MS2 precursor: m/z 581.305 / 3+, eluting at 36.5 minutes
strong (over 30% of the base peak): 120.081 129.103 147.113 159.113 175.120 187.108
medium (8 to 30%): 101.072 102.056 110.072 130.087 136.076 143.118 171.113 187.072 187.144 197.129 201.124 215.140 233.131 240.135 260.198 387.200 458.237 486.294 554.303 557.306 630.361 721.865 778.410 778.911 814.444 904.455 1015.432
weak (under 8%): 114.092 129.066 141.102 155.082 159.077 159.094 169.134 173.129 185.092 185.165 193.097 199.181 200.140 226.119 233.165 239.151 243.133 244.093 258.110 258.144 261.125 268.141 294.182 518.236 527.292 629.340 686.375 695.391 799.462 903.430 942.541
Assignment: SVLGEADQKGSLVAPDR
ID confidence: highly likely, 90%
Modified residues: none
Chemical formula: C73H124N22O27
Monoisotopic mass: 1740.9006 Da
Bond coverage: 8 of 16
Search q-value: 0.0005
From protein: Alanine--tRNA ligase, cytoplasmic (AARS1, P49588)
Residues: 617-633
Fragment assignments: 175.120: y1, 387.200: y3, 458.237: y4, 557.306: y5, 814.444: y8, 942.541: y9, 721.865: y14++, 778.410: y15++, 187.108: b2, 527.292: y10-NH3++, 159.113: a2, 240.135: internal GSL-H2O, 258.110: internal GEA, 258.144: internal GSL, 101.072: immonium Q, 102.056: immonium E, 778.911: y15++ 13C

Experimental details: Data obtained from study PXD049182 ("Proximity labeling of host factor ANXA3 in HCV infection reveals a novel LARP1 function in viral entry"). Sample details: organism: Homo sapiens; hepatitis C virus; strain: Huh7.5; material: cell lysate streptavidin pull-down; extract: biotinylated proteins, streptavidin enrichment, in-gel trypsin digest. Proteins were digested with trypsin. These are HCD spectra acquired on Q Exactive.